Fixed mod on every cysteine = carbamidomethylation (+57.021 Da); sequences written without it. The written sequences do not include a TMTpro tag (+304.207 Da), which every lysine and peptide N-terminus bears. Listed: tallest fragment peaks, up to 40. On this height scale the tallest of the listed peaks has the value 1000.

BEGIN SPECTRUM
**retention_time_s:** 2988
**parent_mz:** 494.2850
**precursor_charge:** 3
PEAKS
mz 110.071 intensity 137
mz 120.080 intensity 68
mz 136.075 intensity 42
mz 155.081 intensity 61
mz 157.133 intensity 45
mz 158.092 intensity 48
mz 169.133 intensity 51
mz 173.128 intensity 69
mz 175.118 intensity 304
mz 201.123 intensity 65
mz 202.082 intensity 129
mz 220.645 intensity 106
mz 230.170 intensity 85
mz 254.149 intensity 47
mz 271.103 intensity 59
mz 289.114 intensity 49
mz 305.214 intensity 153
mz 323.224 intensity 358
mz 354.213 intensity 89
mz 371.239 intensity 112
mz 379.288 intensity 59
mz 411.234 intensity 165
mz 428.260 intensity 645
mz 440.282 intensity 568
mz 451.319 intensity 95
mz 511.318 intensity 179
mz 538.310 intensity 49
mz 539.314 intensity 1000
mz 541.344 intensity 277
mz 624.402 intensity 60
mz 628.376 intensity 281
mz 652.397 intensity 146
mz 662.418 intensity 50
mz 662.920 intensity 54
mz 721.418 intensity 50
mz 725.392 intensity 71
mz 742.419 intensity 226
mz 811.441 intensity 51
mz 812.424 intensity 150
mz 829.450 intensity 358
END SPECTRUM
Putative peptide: YALSNSIGPVR
Assignment confidence: near certain, 99%
Calculated monoisotopic mass: 1479.8370 Da | Bond coverage: 8 of 10 | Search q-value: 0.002 | Protein's organism: Homo sapiens | Residues the ladder does not order: Y1-A2, P9-V10
Explained peaks: b(2)+ (539.314); y(4)+ (428.260); a(1)+ (440.282); y(8)+ (829.450); y(1)+ (175.118); y(6)+ (628.376); y(5)+ (541.344); y(7)+ (742.419); a(2)+ (511.318); y(4)-NH3+ (411.234); whole tag (305.214); y(8)-NH3+ (812.424); b(3)+ (652.397); internal SN (202.082); y(3)+ (371.239); y(3)-NH3+ (354.213); y(7)-NH3+ (725.392); internal LS-CO (173.128); internal LS (201.123); internal GP (155.081); a(3)+ (624.402); internal SNS-H2O (271.103); y(8)-H2O+ (811.441); b(4)-H2O+ (721.418); internal SNS (289.114); y(1)-NH3+ (158.092); internal GPV (254.149); imm(Y) (136.075)

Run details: Organism of origin: Homo sapiens. Protease used: trypsin. Mass spectrometer Orbitrap Exploris 480, fragmentation HCD.